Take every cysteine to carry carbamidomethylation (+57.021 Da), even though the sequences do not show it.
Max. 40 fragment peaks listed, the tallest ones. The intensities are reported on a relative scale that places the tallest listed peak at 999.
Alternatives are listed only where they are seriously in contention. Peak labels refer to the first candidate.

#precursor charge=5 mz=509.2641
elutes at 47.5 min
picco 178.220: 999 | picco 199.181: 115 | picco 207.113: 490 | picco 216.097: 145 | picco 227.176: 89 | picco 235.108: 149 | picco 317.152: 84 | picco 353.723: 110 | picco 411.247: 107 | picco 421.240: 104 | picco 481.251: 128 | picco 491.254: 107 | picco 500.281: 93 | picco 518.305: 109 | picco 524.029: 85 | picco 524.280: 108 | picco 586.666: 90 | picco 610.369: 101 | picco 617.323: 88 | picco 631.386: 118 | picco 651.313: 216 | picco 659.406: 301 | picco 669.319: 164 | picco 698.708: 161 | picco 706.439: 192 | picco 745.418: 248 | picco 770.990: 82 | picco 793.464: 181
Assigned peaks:
y3+ +HVR: 411.25
y6+ +PVV: 706.44
y6++: 353.72
y7+ +S: 793.46
b2+ +SF: 235.11
a2+: 207.11
Proposed sequence: SFSQPEAGGSHHK[GG]VSVSPVVHVR 60% / other 40%
Observed mass: 2541.284 Da

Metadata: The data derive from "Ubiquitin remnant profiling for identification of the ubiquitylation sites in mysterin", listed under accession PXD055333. The sample was prepared from Homo sapiens. The sample: strain: HEK293T; material: cells; extract: K-ε-GG ubiquitin remnant peptide enrichment. Peptides were generated by digestion with trypsin. Spectra were acquired by HCD fragmentation; the instrument was Orbitrap Fusion Lumos.